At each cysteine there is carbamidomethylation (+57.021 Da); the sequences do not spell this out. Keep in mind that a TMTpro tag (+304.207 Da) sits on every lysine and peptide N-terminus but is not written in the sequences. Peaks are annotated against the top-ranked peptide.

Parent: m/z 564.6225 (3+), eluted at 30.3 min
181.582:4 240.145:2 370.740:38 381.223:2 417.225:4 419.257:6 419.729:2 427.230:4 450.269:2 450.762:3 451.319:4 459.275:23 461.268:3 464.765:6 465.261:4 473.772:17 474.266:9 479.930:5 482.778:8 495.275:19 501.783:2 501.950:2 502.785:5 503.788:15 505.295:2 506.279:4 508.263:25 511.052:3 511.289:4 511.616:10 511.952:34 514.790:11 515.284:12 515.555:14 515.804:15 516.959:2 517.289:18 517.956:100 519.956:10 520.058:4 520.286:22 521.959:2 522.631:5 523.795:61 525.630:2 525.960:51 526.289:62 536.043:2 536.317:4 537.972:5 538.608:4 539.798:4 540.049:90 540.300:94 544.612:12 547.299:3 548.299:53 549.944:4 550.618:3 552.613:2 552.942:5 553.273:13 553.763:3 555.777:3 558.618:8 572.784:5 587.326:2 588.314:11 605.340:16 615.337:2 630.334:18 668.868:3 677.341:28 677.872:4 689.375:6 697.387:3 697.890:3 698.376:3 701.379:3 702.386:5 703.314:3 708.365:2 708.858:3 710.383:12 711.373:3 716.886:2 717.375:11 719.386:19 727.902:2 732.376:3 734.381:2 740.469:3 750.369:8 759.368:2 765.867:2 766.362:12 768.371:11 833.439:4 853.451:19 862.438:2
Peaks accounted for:
- y8-H3PO4++, 523.795
- b2, 548.299
- b3, 677.341
- y7++, 508.263
- y7-H3PO4++, 459.275
- b5++, 495.275
- y5-H3PO4, 605.340
- b9-H3PO4++, 710.383
- y9-H3PO4++, 588.314
- precursor-H2O+++, 558.618
- b9-H2O++, 750.369
- b1, 419.257
- y8++, 572.784
- b4++, 417.225
- b4, 833.439
- y4, 536.317
- b8++, 708.858
- y5, 703.314
- b9++, 759.368
- y6-H3PO4++, 381.223
Matches:
1) NEERRS(ph)IFTR, toss-up, 50%
2) NEERRSIFT(ph)R, toss-up, 45%
The fragments leave the site open.

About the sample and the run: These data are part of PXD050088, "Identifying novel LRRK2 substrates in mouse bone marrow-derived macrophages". This sample is of Mus musculus origin. Sample details: material: bone marrow-derived macrophages. Proteins were cut into peptides with trypsin. Acquisition details: instrument Orbitrap Eclipse, fragmentation CID.